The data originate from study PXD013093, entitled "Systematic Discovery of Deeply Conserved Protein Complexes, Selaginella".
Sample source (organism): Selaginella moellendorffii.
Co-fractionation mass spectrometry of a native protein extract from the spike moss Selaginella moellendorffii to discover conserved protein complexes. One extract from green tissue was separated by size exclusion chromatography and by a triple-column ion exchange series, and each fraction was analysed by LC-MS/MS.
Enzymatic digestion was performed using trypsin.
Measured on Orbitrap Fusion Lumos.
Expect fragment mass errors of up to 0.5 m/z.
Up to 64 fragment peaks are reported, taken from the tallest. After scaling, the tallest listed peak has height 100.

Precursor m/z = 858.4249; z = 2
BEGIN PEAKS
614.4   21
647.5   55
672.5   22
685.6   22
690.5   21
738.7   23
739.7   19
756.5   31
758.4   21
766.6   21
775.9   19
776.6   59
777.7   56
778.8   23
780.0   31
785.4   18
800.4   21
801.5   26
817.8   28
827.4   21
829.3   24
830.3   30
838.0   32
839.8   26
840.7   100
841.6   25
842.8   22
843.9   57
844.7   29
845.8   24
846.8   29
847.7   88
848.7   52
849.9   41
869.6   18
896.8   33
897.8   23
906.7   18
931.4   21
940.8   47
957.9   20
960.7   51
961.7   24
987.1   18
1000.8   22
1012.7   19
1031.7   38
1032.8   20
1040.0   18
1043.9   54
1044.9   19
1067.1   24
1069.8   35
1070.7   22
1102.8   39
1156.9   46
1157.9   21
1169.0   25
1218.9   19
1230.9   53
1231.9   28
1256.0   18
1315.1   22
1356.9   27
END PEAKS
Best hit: DGAEIQAALAEWTGQR
Conf.: 0.99
Modified residues: none | Formula: C73H114N22O26 | Monoisotopic mass: 1714.8275 Da | Cleavages seen: 8 of 15 | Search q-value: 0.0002 | Precursor neutral mass: 1714.835 Da | Stretches of unproven order: D1-I5, W12-T13, G14-R16
Peak assignments:
847.7 → y7
776.6 → y6
647.5 → y5
1230.9 → y11
848.7 → y7 iso1
960.7 → y8
940.8 → b10
1102.8 → y10
1031.7 → y9
1069.8 → b11
756.5 → b8
1231.9 → y11 iso1
1356.9 → b13
961.7 → y8 iso1
685.6 → b7
1070.7 → b11 iso1
614.4 → b6
1032.8 → y9 iso1
869.6 → b9